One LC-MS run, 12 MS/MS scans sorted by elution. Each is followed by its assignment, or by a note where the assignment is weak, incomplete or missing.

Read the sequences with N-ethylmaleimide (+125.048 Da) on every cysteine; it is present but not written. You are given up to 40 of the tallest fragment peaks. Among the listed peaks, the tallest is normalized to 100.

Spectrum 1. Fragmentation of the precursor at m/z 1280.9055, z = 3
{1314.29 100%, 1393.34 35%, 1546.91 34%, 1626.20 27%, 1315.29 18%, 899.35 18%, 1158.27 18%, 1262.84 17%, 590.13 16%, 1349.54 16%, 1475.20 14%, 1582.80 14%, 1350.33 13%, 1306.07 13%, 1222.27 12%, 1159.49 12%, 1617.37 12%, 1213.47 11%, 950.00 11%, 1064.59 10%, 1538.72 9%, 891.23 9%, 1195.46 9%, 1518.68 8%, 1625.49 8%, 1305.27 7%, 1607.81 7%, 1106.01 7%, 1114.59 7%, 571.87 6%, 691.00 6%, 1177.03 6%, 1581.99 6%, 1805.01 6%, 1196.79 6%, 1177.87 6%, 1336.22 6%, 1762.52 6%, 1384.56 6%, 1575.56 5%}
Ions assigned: 899.35 -> y16^2; 950.00 -> y17^2; 1064.59 -> y19^2; 1158.27 -> y21^2; 1222.27 -> y22^2; 1314.29 -> y24^2; 1393.34 -> y26^2; 1475.20 -> y27^2; 1518.68 -> y28^2; 1546.91 -> y29^2; 1582.80 -> y30^2; 1762.52 -> y35^2; 1213.47 -> b14; 1575.56 -> b32^2; 1106.01 -> y20-H2O^2; 1384.56 -> y26-H2O^2; 1195.46 -> b14-H2O; 590.13 -> b7 or y5; 1306.07 -> y24-NH3^2 or y24-H2O^2; 1617.37 -> b33-H2O^2 or y31-H2O^2; 1626.20 -> y31^2 or b33^2
First choice: EGMGGGTSAGSYSAPSQSTNN(+0.98)TPRPQTNNNNATPNFGR (confidence 0.35) or EGMGGGTSAGSYSAPSQSTN(+0.98)NTPRPQTNNNNATPNFGR (confidence 0.20) or EGMGGGTSAGSYSAPSQSTNNTPRPQTNNNNATPNFGR isolated at M+1 (confidence 0.20) or EGMGGGTSAGSYSAPSQ(+0.98)STNNTPRPQTNNNNATPNFGR (confidence 0.10)
Either deamidation, or the instrument picked a heavier isotope.

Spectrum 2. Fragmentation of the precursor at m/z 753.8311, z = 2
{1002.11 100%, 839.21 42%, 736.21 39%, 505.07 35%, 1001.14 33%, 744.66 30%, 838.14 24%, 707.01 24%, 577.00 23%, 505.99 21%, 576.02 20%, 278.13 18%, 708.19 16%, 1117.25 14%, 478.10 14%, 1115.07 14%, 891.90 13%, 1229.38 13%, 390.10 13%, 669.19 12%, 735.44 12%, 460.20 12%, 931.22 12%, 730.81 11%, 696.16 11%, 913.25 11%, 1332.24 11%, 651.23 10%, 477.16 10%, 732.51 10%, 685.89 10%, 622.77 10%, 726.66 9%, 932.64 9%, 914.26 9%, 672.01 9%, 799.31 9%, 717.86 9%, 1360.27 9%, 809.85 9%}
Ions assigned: 390.10 -> y4; 576.02 -> y6; 707.01 -> y7; 838.14 -> y8; 1001.14 -> y9; 278.13 -> b2; 799.31 -> b6; 651.23 -> b5-NH3; 913.25 -> b7-NH3; 477.16 -> a4; 505.07 -> y5 or b4
First choice: YNNIYMMADSGAR isolated at M+1 (confidence 0.70) or YNN(+0.98)IYMMADSGAR (confidence 0.25)
Either deamidation, or the instrument picked a heavier isotope.

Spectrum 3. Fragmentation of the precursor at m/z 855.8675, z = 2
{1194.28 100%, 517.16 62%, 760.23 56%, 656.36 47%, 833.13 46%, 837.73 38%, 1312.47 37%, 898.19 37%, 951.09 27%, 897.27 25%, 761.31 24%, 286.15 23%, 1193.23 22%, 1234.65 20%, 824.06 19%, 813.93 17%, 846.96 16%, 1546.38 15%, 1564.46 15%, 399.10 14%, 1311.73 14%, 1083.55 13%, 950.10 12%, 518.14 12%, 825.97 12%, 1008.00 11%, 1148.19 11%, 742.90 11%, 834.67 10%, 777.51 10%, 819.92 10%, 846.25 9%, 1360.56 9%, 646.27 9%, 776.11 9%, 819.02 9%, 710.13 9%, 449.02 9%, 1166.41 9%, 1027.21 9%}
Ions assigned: 517.16 -> y5; 646.27 -> y6; 760.23 -> y8; 897.27 -> y9; 449.02 -> y9^2; 1083.55 -> y11; 656.36 -> y12^2; 286.15 -> b2; 399.10 -> b3; 950.10 -> b7; 1193.23 -> b10; 846.25 -> precursor-H2O^2; 518.14 -> y5 isotope; 761.31 -> y8 isotope
First choice: CGICGEHGGEPSSVK isolated at M+1 (confidence 0.99)
Bonds covered: 7 of 14

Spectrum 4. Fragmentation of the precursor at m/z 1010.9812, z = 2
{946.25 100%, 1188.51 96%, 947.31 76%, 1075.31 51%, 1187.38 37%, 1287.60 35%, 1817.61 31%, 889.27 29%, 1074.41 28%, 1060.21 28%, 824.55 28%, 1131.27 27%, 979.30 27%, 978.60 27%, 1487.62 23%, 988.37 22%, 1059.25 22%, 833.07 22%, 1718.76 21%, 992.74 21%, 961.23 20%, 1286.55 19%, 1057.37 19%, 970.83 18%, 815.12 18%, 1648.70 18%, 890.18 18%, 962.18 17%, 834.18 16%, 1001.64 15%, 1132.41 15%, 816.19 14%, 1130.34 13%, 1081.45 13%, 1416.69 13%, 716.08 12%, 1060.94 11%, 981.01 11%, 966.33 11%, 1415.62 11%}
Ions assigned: 889.27 -> y9; 946.25 -> y10; 1059.25 -> y11; 1130.34 -> y12; 1187.38 -> y13; 1286.55 -> y14; 1415.62 -> y15; 833.07 -> b8; 961.23 -> b10; 1074.41 -> b11; 1131.27 -> b12; 1188.51 -> b13; 716.08 -> b7-H2O; 815.12 -> b8-H2O or y8-NH3; 1001.64 -> precursor-H2O^2; 947.31 -> y10 isotope; 1132.41 -> b12 isotope
First choice: GM(+15.99)SLEAEVGAIGGEEDGVVGK isolated at M+1 (confidence 0.90)
Bonds covered: 8 of 20

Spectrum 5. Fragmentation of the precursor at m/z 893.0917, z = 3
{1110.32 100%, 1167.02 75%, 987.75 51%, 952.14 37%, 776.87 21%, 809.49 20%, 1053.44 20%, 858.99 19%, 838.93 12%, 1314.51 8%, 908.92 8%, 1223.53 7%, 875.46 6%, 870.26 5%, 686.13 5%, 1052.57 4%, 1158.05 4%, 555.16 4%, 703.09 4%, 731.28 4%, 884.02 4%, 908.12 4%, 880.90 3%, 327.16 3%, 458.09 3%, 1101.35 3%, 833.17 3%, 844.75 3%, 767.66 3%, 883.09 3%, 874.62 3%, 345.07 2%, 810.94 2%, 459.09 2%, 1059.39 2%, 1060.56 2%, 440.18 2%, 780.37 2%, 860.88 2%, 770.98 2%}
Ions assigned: 731.28 -> y13^2; 809.49 -> y15^2; 858.99 -> y16^2; 952.14 -> y18^2; 987.75 -> y19^2; 1053.44 -> y20^2; 1110.32 -> y21^2; 1167.02 -> y22^2; 844.75 -> y24^3; 345.07 -> b4; 458.09 -> b5; 703.09 -> b7; 1059.39 -> b11; 327.16 -> b4-H2O; 686.13 -> b7-NH3; 838.93 -> y24-H2O^3 or y24-NH3^3
First choice: SGSIINMASVVGVHGNAGQCNYSASK isolated at M+1 (confidence 0.75) or SGSIIN(+0.98)MASVVGVHGNAGQCNYSASK (confidence 0.10)
Either deamidation, or the instrument picked a heavier isotope.

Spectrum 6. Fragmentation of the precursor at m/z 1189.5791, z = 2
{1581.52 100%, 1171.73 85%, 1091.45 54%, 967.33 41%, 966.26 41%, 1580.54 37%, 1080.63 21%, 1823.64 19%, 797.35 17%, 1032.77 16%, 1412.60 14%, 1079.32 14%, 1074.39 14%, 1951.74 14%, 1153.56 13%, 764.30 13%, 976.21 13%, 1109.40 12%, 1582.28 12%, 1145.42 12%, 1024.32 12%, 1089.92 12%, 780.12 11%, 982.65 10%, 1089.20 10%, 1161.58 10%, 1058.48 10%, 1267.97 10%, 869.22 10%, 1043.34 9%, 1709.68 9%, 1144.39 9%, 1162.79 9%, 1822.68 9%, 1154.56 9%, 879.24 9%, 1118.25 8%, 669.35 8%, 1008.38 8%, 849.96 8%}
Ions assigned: 764.30 -> y7; 879.24 -> y8; 966.26 -> y9; 1079.32 -> y10; 1580.54 -> y15; 1822.68 -> y17; 1089.20 -> y20^2; 1145.42 -> y21^2; 669.35 -> b6; 797.35 -> b7
First choice: SILIQNQPESGMISDMQSTAAR isolated at M+1 (confidence 0.98)
Bonds covered: 9 of 21

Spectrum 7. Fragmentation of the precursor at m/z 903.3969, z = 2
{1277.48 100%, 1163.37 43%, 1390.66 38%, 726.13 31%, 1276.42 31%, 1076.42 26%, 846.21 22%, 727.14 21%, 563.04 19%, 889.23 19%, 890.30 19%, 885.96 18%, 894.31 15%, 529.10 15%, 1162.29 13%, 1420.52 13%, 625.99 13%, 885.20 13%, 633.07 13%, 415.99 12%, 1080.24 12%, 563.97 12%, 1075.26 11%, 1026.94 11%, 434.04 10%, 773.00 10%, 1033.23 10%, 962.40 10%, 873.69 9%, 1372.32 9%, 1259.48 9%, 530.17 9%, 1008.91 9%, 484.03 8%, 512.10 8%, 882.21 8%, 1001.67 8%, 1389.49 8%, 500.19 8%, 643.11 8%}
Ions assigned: 434.04 -> y3; 563.04 -> y4; 726.13 -> y5; 889.23 -> y6; 1075.26 -> y7; 1162.29 -> y8; 1276.42 -> y9; 1389.49 -> y10; 415.99 -> b4; 529.10 -> b5; 643.11 -> b6; 512.10 -> b5-NH3; 625.99 -> b6-NH3
First choice: DGNEINSWYYETWK isolated at M+1 (confidence 0.95)
Bonds covered: 8 of 13

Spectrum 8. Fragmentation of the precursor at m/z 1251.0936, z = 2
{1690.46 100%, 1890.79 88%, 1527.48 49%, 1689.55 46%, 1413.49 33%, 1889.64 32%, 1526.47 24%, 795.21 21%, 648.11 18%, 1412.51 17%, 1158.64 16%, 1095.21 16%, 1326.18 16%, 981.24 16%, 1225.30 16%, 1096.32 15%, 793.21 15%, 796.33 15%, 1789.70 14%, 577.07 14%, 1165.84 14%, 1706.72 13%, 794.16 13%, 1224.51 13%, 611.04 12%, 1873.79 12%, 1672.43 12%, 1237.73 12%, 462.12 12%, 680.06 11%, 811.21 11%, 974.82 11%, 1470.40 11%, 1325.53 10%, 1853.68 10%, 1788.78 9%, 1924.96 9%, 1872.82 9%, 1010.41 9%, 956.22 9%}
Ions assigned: 462.12 -> y4; 577.07 -> y5; 648.11 -> y6; 795.21 -> y7; 981.24 -> y9; 1225.30 -> y11; 1326.18 -> y12; 1413.49 -> y13; 1527.48 -> y14; 1690.46 -> y15; 1789.70 -> y16; 1890.79 -> y17; 1165.84 -> y21^2; 611.04 -> b7; 811.21 -> b9; 1706.72 -> b17; 1853.68 -> b18; 1672.43 -> y15-H2O; 793.21 -> b9-H2O; 956.22 -> b10-H2O; 1689.55 -> b17-NH3
First choice: GGGNVLITVYNSTEN(+0.98)GEFADTDVK (confidence 0.50) or GGGNVLITVYN(+0.98)STENGEFADTDVK (confidence 0.40)

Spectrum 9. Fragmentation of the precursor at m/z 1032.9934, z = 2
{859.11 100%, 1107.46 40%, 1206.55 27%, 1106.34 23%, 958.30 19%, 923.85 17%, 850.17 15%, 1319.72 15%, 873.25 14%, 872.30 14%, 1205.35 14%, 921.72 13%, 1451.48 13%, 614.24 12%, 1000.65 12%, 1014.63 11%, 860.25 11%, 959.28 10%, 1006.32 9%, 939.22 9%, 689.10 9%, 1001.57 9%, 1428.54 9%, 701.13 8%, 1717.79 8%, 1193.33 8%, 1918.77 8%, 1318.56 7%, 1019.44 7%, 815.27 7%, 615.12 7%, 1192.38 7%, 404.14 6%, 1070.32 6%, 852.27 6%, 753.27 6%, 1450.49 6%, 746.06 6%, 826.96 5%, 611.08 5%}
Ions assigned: 404.14 -> y4; 614.24 -> y6; 701.13 -> y7; 815.27 -> y9; 872.30 -> y10; 1019.44 -> y11; 1106.34 -> y12; 1205.35 -> y13; 1318.56 -> y14; 753.27 -> y15^2; 746.06 -> b6; 958.30 -> b8; 1192.38 -> b10; 1450.49 -> b14; 859.11 -> b7 or y17^2; 959.28 -> b8 isotope
First choice: AFEPDWIVSM(+15.99)GGGSPIDAAK isolated at M+1 (confidence 0.99)
Bonds covered: 10 of 19

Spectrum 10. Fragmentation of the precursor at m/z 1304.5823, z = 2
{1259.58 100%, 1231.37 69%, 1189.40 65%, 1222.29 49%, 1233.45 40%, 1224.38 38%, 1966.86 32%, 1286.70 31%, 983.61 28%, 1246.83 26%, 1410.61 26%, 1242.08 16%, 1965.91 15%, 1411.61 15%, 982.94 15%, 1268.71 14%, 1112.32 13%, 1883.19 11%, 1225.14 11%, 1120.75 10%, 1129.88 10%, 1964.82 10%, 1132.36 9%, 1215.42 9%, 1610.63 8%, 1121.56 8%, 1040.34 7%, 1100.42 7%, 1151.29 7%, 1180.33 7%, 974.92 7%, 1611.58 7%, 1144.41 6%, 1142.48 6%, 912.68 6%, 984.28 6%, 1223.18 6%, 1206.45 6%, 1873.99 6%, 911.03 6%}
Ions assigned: 1964.82 -> y16; 982.94 -> y16^2; 1268.71 -> b11; 1224.38 -> y10-NH3; 1112.32 -> y9 or b10
First choice: DDNPSLPPFERPEAEAMCTSFK isolated at M+2 (confidence 0.60)

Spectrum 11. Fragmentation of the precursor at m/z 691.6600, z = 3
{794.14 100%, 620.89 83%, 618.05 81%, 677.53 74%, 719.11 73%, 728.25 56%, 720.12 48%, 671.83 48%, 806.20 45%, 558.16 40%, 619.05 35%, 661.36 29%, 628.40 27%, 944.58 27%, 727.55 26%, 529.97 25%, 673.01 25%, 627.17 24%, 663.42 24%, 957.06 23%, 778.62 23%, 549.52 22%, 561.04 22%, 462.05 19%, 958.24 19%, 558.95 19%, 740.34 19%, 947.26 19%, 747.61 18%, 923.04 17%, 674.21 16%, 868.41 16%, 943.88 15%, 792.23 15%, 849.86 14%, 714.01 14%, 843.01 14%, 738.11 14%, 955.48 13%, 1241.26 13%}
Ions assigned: 462.05 -> y3; 561.04 -> y4; 618.05 -> y5; 719.11 -> y6; 947.26 -> y8; 558.16 -> y10^2; 944.58 -> y15^2; 620.89 -> b10^2; 677.53 -> b11^2; 728.25 -> b12^2; 806.20 -> b14^2; 619.05 -> y5 isotope
First choice: ALYMHCLPADITGVSCK isolated at M+1 (confidence 0.99)
Bonds covered: 8 of 16

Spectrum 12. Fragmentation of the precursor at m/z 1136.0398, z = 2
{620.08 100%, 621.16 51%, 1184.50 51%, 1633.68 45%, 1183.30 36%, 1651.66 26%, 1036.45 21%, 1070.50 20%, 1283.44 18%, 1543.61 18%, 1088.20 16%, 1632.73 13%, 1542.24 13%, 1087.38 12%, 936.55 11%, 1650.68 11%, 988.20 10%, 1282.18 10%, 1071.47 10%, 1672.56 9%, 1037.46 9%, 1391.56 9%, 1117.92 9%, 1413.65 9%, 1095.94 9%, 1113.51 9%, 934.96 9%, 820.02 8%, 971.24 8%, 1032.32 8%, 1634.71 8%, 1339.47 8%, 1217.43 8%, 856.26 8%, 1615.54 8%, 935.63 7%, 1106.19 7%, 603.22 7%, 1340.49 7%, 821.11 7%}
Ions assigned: 620.08 -> y5; 820.02 -> y7; 934.96 -> y8; 1036.45 -> y9; 1183.30 -> y10; 1282.18 -> y11; 1413.65 -> y12; 988.20 -> b9; 1087.38 -> b10; 1650.68 -> b15; 603.22 -> y5-NH3; 971.24 -> b9-NH3; 1217.43 -> b11-NH3; 1632.73 -> b15-H2O; 621.16 -> y5 isotope; 1037.46 -> y9 isotope
First choice: VQNSGLEEMVFTDSIPYANR isolated at M+1 (confidence 0.75) or VQNSGLEEMVFTDSIPYAN(+0.98)R (confidence 0.10)
Either deamidation, or the instrument picked a heavier isotope.

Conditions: Proteolysis was carried out with trypsin. Measured on Orbitrap Fusion Lumos (CID). Low-resolution MS/MS; allow 0.5 m/z on fragment masses.